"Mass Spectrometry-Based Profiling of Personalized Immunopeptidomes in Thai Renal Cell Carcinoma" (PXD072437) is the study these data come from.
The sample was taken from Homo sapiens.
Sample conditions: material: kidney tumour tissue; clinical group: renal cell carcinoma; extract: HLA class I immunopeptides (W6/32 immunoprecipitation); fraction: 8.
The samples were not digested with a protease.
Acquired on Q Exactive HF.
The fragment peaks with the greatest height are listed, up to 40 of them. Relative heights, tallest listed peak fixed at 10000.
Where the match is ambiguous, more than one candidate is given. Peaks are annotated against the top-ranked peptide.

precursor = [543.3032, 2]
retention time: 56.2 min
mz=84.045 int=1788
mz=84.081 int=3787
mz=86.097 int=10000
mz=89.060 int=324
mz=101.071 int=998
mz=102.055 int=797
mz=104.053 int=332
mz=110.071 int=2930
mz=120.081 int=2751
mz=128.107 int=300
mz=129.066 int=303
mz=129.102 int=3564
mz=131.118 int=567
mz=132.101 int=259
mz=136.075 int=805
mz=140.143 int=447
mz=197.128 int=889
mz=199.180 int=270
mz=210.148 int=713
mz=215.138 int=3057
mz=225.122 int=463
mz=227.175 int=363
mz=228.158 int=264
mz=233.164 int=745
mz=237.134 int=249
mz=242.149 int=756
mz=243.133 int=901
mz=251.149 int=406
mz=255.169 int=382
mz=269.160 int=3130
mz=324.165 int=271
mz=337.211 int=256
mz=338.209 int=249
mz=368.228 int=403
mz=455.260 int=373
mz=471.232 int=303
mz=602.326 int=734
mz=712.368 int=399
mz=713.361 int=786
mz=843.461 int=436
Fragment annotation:
86.097  imm. L/I
269.160  y2
215.138  a2
110.071  imm. H
120.081  imm. F
84.045  imm. E-H2O
101.071  imm. Q
243.133  b2
102.055  a1
713.361  y6-NH3
242.149  LQ internal
602.326  y5
225.122  b2-H2O
843.461  y7
251.149  y2-H2O
368.228  y3
712.368  y6-H2O
455.260  y4
227.175  LL internal
471.232  FSVH internal
324.165  SVH internal
199.180  LL-CO internal
132.101  y1
338.209  b3-H2O
237.134  VH internal
Rank 1: ELLQFSVHL
Confidence: confident, 99%
Alternatives: none found
PTMs: none
Formula: C51H80N12O14
Theoretical neutral mass: 1084.5917 Da
Precursor error: +0.1 ppm
Matched intensity: 71%
Backbone bonds with an ion: 6 of 8
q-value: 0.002
Source protein: Angiopoietin-related protein 4 (ANGPTL4, Q9BY76)
Measured neutral mass: 1084.592 Da
Residues the ladder does not order: E1-L2, L3-Q4